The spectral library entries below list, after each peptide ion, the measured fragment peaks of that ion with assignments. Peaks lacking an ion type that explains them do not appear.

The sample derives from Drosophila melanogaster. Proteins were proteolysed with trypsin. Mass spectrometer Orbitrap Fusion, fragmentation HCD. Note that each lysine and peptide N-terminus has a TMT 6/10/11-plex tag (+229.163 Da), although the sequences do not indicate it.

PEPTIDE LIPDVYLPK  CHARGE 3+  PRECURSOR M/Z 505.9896
136.08 41 immonium Y
213.09 2 int. PD
230.17 14 intact tag
237.17 18 y2^2
312.16 1 int. PDV
315.26 3 a1
343.25 17 b1
376.28 27 y1
428.34 4 a2
456.34 39 b2
473.33 100 y2
586.41 5 y3
668.42 70 b4
739.49 6 a5
749.48 2 y4
767.49 44 b5
902.56 5 a6
930.55 16 b6
Confidence: high